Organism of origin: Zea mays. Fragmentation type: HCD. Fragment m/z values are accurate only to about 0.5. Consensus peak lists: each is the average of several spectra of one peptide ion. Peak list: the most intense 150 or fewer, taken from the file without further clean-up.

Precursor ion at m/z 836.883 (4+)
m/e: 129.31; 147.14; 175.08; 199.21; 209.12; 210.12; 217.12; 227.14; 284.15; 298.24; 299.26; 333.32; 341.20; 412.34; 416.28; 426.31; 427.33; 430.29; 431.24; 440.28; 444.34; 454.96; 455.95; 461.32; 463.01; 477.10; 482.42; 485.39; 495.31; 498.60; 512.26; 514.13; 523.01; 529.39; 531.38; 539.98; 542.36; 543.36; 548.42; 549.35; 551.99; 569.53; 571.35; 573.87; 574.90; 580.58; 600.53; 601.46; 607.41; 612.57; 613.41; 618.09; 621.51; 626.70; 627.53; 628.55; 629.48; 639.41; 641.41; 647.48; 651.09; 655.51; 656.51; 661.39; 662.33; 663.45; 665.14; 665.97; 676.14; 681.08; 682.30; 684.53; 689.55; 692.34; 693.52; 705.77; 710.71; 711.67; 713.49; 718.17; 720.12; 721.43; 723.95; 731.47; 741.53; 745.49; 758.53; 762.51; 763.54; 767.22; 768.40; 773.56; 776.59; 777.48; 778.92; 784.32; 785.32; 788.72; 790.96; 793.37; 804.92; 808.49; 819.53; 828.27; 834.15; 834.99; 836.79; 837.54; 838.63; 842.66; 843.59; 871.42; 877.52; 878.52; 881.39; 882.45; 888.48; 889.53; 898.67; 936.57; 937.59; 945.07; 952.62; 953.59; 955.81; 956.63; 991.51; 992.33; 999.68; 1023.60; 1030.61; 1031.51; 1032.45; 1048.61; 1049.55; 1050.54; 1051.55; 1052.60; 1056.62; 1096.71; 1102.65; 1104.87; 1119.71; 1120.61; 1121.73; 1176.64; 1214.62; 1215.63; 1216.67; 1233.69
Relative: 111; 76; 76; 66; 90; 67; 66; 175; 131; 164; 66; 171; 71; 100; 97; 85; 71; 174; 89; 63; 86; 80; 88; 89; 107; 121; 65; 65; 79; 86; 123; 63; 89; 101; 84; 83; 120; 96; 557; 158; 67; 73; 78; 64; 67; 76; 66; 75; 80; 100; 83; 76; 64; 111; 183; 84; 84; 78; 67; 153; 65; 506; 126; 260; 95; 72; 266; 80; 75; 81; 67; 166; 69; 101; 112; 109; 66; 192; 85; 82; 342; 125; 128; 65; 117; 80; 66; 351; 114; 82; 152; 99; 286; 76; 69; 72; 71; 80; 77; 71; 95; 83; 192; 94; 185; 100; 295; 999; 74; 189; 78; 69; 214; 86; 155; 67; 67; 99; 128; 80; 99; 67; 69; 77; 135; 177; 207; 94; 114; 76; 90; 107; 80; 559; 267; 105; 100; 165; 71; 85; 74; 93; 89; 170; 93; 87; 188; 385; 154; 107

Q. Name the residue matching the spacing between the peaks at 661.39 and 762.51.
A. The peaks are 101.12 apart, matching threonine (T) with residue mass 101.05.

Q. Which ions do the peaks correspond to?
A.
147.14 y1 +K
333.32 y3 +GE
461.32 y4 +Q
548.42 y5 +S
661.39 y6 +L
762.51 y7 +T
877.52 y8 +D
991.51 y9 +N
1048.61 y10 +G
1176.64 y12 +GA
1233.69 y13 +G
542.36 b5
655.51 b6 +L
952.62 b9 +PEA
1023.60 b10 +A
569.53 b11++ +N
720.12 b14++ +DDA
776.59 b15++ +I
834.15 b16++ +D
898.67 b17++ +E
999.68 b19++ +DS
1056.62 b20++ +N
444.34 y4-NH3
531.38 y5-NH3
745.49 y7-NH3
1030.61 y10-H2O
1102.65 y11-NH3
1119.71 y11 or b11-H2O
549.35 y5 M+1
656.51 b6 M+1
662.33 y6 M+1
763.54 y7 M+1
878.52 y8 M+1
992.33 y9 M+1
1049.55 y10 M+1

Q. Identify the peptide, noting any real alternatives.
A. RKGEALPEAANDDAIDEDSNGGAGNDTLSQGEK
ID confidence: 99%
Also possible: none close

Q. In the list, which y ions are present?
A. y1, y3, y4, y5, y6, y7, y8, y9, y10, y12 and y13.

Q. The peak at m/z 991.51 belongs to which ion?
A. That's y9 at m/z 991.51, in other words the last 9 residues (NDTLSQGEK), charge 1+.

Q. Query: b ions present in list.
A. b5, b6, b9, b10, b11, b14, b15, b16, b17, b19 and b20.